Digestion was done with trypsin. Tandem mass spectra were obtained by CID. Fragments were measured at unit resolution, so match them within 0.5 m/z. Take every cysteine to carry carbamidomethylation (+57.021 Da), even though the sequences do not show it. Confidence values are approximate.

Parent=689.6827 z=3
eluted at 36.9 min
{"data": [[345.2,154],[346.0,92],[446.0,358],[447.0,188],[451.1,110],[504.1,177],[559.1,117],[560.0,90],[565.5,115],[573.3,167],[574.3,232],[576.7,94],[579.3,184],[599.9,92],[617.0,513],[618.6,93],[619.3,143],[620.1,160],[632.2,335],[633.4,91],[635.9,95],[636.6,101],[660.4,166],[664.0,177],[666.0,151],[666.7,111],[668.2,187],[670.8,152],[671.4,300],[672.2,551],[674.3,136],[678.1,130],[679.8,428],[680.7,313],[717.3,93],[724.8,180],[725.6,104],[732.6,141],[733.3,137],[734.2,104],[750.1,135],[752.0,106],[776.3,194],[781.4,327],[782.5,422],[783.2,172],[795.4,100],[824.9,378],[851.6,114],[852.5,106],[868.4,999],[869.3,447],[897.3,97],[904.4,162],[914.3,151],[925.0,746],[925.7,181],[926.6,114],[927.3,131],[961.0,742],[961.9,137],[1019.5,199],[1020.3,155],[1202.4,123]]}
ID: AFLSSPEHVNRPIN[+0.9840]GN[+0.9840]GKQ (0.90) / AFLSSPEHVNRPIN[+0.9840]GNGKQ[+0.9840] (0.05)
Localization is not certain.
Chemical formula: C89H139N27O30
Theoretical neutral mass: 2066.0181 Da
Error: +3.9 ppm
Intensity explained: 40%
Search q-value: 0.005
Peak labels (top candidate): y12³⁺ or b12³⁺ (446.0) | y5 (504.1) | y16³⁺ or b16³⁺ (579.3) | y11²⁺ (599.9) | y17³⁺ (617.0) | y6 (619.3) | y12²⁺ or b12²⁺ (668.2) | b13²⁺ (724.8) | y14²⁺ (781.4) | b14²⁺ (782.5) | y15²⁺ (824.9) | y16²⁺ or b16²⁺ (868.4) | y17²⁺ (925.0) | b18²⁺ (961.0)